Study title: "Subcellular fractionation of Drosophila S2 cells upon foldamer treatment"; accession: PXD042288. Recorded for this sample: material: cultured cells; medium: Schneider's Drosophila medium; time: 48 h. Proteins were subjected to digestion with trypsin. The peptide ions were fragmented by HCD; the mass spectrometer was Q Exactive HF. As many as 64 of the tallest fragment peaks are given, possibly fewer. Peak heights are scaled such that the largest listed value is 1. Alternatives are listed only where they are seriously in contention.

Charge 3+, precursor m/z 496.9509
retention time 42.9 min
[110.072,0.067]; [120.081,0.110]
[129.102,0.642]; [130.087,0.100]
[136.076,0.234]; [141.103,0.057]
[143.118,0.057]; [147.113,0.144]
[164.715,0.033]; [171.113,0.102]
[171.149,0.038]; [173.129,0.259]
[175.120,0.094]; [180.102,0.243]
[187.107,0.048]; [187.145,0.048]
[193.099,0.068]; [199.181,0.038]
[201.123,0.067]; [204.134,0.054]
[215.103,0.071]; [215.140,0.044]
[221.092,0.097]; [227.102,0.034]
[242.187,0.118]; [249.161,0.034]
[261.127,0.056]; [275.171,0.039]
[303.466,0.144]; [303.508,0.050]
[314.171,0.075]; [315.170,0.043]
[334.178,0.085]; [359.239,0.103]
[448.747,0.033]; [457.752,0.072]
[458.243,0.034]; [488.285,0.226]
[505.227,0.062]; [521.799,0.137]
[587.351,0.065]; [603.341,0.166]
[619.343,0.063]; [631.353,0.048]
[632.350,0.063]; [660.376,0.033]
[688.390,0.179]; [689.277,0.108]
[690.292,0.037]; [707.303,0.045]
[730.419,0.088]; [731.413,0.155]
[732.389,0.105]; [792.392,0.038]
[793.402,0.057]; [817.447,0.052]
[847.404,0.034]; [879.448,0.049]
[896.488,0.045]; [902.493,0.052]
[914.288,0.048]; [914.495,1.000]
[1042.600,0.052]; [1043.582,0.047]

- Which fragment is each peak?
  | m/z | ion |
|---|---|
| 914.495 | y8 |
| 136.076 | imm(Y) |
| 488.285 | y4 |
| 688.390 | y6 |
| 521.799 | y9 2+ |
| 359.239 | y3 |
| 171.113 | b2 |
| 175.120 | y1 |
| 334.178 | b3 |
| 314.171 | internal EIA |
| 457.752 | y8 2+ |
| 587.351 | y5 |
| 143.118 | a2 |
| 817.447 | y7 |
| 902.493 | b8 |
| 1042.600 | y9 |
| 896.488 | y8-H2O |
| 448.747 | y8-H2O 2+ |

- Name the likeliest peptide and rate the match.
  LGYLKPETVEIAR, firm, 99%

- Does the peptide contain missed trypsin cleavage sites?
  There are none.

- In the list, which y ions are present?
  y1, y3, y4, y5, y6, y7, y8 and y9.

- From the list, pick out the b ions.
  b2, b3 and b8.

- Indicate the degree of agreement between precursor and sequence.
  -2.6 ppm, based on a calculated m/z of 496.9522.